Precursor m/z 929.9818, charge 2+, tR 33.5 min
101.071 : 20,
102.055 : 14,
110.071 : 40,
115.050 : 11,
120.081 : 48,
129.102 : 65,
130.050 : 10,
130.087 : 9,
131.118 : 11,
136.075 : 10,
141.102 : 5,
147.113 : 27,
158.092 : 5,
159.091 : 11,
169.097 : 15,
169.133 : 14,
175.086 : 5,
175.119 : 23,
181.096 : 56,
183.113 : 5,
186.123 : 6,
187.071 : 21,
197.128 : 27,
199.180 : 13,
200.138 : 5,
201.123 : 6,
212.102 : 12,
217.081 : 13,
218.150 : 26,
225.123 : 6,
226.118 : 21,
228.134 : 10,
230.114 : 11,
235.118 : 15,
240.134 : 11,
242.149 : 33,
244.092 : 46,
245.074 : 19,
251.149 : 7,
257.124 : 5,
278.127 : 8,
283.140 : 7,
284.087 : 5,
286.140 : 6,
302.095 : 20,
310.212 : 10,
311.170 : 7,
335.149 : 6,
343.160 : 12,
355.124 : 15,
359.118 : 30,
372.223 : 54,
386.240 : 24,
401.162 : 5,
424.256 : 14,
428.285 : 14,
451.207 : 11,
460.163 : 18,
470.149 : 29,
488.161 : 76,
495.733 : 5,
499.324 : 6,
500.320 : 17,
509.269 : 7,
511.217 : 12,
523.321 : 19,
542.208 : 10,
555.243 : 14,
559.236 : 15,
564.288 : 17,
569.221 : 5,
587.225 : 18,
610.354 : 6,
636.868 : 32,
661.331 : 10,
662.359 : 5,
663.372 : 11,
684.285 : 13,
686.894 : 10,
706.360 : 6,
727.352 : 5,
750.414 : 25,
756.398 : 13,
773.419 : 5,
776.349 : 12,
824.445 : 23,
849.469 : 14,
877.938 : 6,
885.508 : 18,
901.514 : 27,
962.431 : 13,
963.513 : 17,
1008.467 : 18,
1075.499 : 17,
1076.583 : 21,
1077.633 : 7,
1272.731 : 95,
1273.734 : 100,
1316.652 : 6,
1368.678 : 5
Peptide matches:
1) DEGGEVPVLNVSYKPQK 99%
Mods: none; Theoretical neutral mass: 1857.9472 Da; Bond coverage: 13 of 16; Source protein: ATP-binding cassette sub-family E member 1 (ABCE1, P61221); Organism: Homo sapiens; Measured neutral mass: 1857.949 Da; Stretches of unproven order: D1-E2, V8-L9, P15-Q16
Matched peaks:
y11+ 13C 1273.734
y11+ 1272.731
b5+ 488.161
y1-H2O+ 129.102
y3+ 372.223
int(EGG) 244.092
y11++ 636.868
b4+ 359.118
b5-H2O+ 470.149
y1+ 147.113
y6+ 750.414
b3+ 302.095
imm(Q) 101.071
int(PVLNV) 523.321
b2+ 245.074
a5+ 460.163
b6+ 587.225
y4+ 500.320
y8+ 963.513
a6+ 559.236
int(PVLN) 424.256
imm(E) 102.055
y7+ 849.469
a2+ 217.081
b7+ 684.285
int(GGEV) 343.160
y5+ 663.372
imm(Y) 136.075
int(PVL) 310.212
y1-NH3+ 130.087
int(GEV) 286.140
int(PVLNVS) 610.354
b3-H2O+ 284.087
b6-H2O+ 569.221

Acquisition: The sample comes from Homo sapiens. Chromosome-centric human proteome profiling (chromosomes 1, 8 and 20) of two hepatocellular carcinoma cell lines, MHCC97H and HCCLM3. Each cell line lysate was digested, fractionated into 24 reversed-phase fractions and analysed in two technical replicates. Sample details: run type: fraction series; strain: HCCLM3; material: cells; health: hepatocellular carcinoma; method: Q Exactive, data-dependent LC-MS/MS. The experiment used HCD for fragmentation.